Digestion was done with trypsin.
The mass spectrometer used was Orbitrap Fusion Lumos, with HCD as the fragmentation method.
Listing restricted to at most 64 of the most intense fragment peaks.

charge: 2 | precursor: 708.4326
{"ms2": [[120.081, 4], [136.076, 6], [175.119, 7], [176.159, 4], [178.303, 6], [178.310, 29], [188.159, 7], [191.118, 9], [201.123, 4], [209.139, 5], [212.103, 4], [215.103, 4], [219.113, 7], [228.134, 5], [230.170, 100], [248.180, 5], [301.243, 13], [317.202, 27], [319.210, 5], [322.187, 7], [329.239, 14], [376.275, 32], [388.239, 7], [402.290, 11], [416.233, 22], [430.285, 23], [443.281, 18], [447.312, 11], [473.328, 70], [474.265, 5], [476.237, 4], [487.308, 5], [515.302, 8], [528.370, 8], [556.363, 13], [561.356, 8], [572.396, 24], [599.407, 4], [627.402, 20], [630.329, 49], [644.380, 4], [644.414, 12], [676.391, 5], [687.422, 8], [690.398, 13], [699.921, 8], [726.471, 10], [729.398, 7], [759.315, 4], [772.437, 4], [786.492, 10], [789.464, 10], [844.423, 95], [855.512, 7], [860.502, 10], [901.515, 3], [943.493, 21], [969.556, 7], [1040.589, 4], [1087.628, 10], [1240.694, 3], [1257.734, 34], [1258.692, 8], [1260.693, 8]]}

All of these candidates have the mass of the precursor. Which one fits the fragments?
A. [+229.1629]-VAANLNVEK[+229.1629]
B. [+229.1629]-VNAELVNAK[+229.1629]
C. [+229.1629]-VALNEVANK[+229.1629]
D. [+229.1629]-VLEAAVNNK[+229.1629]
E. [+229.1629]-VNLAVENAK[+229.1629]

(E)
In terms of matched b and y ions, the counts are 4 for A, 9 for B, 8 for C, 4 for D and 15 for E.

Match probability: 0.99
Annotated peaks:
230.17,whole tag
301.24,a1
329.24,b1
376.28,y1
430.29,y2-NH3
443.28,b2
447.31,y2
528.37,a3
556.36,b3
561.36,y3
599.41,a4
627.40,b4
690.40,y4
699.92,precursor-NH3²⁺
726.47,b5
772.44,y5-NH3
789.46,y5
855.51,b6
860.50,y6
969.56,b7
1040.59,b8
1087.63,y8